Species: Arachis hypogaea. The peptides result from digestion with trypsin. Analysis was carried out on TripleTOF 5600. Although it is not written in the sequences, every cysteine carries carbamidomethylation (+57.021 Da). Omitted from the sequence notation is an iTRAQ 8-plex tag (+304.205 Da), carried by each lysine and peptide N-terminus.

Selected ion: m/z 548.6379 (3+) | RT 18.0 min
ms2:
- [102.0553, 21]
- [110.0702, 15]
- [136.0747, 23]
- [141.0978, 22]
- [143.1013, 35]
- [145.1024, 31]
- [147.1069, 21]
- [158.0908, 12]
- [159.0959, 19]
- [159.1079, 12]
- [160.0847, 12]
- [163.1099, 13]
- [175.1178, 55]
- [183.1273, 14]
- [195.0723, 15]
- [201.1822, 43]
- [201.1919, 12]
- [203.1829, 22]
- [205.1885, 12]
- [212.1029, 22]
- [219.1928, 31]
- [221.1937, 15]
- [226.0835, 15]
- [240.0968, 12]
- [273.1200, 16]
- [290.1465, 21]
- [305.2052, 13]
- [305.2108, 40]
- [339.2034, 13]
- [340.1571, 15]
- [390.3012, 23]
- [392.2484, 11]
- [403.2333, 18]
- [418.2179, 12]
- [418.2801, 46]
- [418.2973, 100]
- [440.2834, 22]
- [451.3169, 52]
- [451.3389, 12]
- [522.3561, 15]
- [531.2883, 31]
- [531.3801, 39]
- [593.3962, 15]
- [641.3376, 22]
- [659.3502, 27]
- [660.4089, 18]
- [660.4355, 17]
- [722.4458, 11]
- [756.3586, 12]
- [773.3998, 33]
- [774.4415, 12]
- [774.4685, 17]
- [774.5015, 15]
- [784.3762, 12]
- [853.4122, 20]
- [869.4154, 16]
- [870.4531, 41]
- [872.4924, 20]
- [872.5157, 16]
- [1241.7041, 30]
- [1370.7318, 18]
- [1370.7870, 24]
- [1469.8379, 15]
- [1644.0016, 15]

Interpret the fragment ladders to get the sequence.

A precursor at m/z 548.6379 with charge 3+ means a neutral mass of 1642.892 Da.

The y ladder begins at 19.018 (water plus a proton) and is read from the C-terminus:
y1 175.1178: +156.1000 = R
y2 290.1465: +115.0287 = D
y3 403.2333: +113.0868 = L/I
y4 531.2883: +128.0550 = Q
y5 659.3502: +128.0619 = Q
y6 773.3998: +114.0496 = N
y7 870.4531: +97.0533 = P
Delta (MH+ - last y): 773.45 = a stretch that the mass alone does not identify

b series (read from the N-terminus; start 1.007, a proton):
b1 418.2973: +417.2900 = L/I with the terminal +304.21
b2 531.3801: +113.0828 = L/I
b3 660.4355: +129.0554 = E
b4 774.4685: +114.0330 = N

This spectrum was matched to ILENPNQQLDR, which has a computed mass of 1642.895 Da. These steps cannot tell L from I.

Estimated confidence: very high
Assigned peaks:
y1 175.12
y2 290.15
y3 403.23
y4 531.29
y5 659.35
y6 773.40
y7 870.45
b1 418.30
b2 531.38
b3 660.44
b4 774.47
y1-NH3 158.09
y2-NH3 273.12
y5-H2O 641.34
y6-NH3 756.36
y7-NH3 853.41
a1 390.30
immonium E 102.06
whole tag 305.21